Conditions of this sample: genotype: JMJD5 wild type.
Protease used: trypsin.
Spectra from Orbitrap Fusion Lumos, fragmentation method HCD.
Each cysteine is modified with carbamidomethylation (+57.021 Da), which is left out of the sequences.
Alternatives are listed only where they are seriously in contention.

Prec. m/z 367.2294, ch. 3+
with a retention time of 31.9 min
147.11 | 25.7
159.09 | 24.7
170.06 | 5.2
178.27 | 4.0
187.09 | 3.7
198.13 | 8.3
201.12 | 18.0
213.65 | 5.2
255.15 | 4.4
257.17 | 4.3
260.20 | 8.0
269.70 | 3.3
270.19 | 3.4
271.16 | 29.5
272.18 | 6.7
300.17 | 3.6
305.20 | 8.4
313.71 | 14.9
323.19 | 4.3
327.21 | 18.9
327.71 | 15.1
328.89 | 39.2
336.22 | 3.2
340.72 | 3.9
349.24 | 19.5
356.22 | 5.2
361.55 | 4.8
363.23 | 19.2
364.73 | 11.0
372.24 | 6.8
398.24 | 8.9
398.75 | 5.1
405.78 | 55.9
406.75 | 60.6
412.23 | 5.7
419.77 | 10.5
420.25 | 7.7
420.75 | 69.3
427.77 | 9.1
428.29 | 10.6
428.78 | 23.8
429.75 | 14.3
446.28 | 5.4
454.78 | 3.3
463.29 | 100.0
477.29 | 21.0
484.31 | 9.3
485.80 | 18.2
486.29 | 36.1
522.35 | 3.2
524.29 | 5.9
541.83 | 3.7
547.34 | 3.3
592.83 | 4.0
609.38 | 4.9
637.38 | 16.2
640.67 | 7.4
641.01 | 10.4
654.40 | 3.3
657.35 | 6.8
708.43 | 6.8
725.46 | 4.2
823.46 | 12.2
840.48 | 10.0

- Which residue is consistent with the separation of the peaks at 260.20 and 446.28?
  Gap 186.08: tryptophan (W), residue mass 186.08.

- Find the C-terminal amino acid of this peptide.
  The residue is lysine (K).

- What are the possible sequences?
  DLRRIWLK
Reliability: almost certain

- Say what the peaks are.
  b6++ at 420.75; y7+++ at 328.89; b4++ at 271.16; y1 at 147.11; Imm-W at 159.09; b7++ at 477.29; a2 at 201.12; b5-NH3 at 637.38; b5++ at 327.71; b6-NH3 at 823.46; b6 at 840.48; y7-NH3++ at 484.31; y6-NH3++ at 427.77; y2 at 260.20; b4-NH3 at 524.29; b6-NH3++ at 412.23; y3 at 446.28; precursor-NH3+++ at 361.55; b5 at 654.40